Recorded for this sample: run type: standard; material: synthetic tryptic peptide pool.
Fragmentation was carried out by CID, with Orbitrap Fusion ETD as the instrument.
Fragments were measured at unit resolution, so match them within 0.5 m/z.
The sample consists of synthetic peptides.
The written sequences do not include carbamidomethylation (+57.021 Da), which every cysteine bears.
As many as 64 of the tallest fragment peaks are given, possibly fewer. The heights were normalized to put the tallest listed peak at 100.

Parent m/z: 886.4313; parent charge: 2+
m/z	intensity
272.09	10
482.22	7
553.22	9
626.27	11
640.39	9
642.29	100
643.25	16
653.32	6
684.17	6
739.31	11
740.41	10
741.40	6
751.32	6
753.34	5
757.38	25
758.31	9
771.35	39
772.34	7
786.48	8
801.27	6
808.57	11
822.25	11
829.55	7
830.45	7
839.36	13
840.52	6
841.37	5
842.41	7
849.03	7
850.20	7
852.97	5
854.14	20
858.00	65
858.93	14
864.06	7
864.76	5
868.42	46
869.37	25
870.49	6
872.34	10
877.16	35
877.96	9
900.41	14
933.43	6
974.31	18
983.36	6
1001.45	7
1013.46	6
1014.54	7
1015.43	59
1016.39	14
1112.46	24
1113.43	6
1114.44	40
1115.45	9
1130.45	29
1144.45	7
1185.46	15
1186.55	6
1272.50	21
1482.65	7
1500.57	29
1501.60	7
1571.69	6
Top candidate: LSLDASAVDEEPCLPR
ID confidence: 0.99
Molecular formula: C74H122N20O28S
Precursor error: +1.3 ppm
Matched intensity: 60%
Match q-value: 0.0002
Measured neutral mass: 1770.848 Da
Marked peaks: [(272.09, "y2"), (482.22, "b5-H2O"), (640.39, "b7-H2O"), (642.29, "y5"), (643.25, "y5 13C"), (739.31, "b8-H2O"), (753.34, "y6-H2O"), (757.38, "b8"), (758.31, "b8 13C"), (771.35, "y6"), (772.34, "y6 13C"), (786.48, "y14²⁺"), (872.34, "b9"), (877.16, "p-H2O²⁺"), (900.41, "y7"), (983.36, "b10-H2O"), (1001.45, "b10"), (1015.43, "y8"), (1016.39, "y8 13C"), (1112.46, "b11-H2O"), (1113.43, "b11-H2O 13C"), (1114.44, "y9"), (1115.45, "y9 13C"), (1130.45, "b11"), (1185.46, "y10"), (1186.55, "y10 13C"), (1272.50, "y11"), (1482.65, "b14-H2O"), (1500.57, "b14"), (1501.60, "b14 13C"), (1571.69, "y14")]